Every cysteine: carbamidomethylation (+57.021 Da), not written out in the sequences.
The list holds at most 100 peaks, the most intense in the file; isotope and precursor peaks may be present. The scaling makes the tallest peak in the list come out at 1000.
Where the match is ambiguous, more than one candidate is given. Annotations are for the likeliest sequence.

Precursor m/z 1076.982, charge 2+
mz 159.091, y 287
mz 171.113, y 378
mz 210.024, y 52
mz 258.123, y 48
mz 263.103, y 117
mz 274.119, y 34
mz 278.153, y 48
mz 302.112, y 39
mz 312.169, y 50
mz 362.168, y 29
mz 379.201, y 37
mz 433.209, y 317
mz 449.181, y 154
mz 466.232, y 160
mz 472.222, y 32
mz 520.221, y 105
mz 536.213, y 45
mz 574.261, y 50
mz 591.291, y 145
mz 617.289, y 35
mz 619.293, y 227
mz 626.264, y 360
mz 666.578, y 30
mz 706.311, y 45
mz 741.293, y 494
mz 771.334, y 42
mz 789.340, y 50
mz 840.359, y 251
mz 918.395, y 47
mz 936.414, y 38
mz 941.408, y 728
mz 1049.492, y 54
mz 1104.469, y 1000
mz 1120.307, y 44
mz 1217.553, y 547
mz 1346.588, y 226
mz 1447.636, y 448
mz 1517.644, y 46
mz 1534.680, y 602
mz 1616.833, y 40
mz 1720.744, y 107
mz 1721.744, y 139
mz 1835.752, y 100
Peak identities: 278.153 = y2; 379.201 = y3; 466.232 = y4; 626.264 = y5; 741.293 = y6; 840.359 = y7; 941.408 = y8; 1104.469 = y9; 1217.553 = y10; 1346.588 = y11; 1447.636 = y12; 1534.680 = y13; 1720.744 = y14; 918.395 = y15++; 171.113 = b2; 433.209 = b4; 619.293 = b5; 936.414 = b8; 1049.492 = b9; 1517.644 = y13-NH3; 591.291 = a5; 263.103 = internal FD; 274.119 = internal WS; 302.112 = internal DW; 362.168 = internal VFD; 449.181 = internal FDW; 536.213 = internal FDWS; 159.091 = immonium W; 1721.744 = y14 13C
Plausible peptides:
1. AVFDWSTELYTVDCSTMK, almost certain
Modified residues: only the fixed ones; Formula: C95H141N21O32S2; Intensity explained: 91%; Cleavages seen: 15 of 17; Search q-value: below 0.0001; Measured neutral mass: 2151.949 Da; Order taken from the database: A1-V2, M17-K18

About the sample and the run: The material is from Caenorhabditis elegans. The sample: material: whole worms; extract: tryptic digest of worm lysate. The protein sample was treated with trypsin for digestion. For these measurements the instrument was Q Exactive.